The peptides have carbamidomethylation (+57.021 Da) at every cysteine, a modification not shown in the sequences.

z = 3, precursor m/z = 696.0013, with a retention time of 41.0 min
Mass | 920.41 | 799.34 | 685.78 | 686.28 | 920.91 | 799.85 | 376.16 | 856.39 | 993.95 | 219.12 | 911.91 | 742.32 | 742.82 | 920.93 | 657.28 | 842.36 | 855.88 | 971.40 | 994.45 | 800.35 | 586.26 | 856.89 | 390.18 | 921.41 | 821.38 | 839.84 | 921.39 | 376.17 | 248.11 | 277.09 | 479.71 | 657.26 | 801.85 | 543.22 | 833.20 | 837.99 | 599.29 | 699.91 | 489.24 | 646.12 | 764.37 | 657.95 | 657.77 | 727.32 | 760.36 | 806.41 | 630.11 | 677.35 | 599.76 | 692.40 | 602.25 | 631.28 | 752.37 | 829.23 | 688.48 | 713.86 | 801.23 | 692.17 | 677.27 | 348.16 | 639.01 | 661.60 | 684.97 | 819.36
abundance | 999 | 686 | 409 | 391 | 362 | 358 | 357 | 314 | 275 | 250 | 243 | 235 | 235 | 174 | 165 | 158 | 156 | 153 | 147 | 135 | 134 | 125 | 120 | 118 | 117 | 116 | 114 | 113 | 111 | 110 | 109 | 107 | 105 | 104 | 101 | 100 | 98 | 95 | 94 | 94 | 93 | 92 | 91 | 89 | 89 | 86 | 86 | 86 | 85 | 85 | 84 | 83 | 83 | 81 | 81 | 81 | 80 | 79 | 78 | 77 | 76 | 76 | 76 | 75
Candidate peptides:
- VFELNLGDLNEDESQAHR, 99%
Calculated monoisotopic mass: 2084.9763 Da; Protein match: Small ribosomal subunit protein eS1 (A0A7L5NWN2); Position in protein: 63-80; Residues whose order the peaks leave open: G7-D8, E13-R18
Annotation:
- a2, 219.12
- a3, 348.16
- b3, 376.16
- b4, 489.24
- y9 2+, 543.22
- b5-NH3, 586.26
- y10 2+, 599.76
- y12 2+, 685.78
- y6, 727.32
- y13 2+, 742.32
- y14 2+, 799.34
- y7, 842.36
- y15 2+, 856.39
- y16 2+, 920.41
- y8, 971.40
- y17 2+, 993.95

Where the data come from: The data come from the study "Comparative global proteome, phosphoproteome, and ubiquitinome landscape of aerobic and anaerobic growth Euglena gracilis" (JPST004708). The analysed material came from Euglena gracilis. Digestion protease: trypsin. Fragment m/z values are accurate only to about 0.5.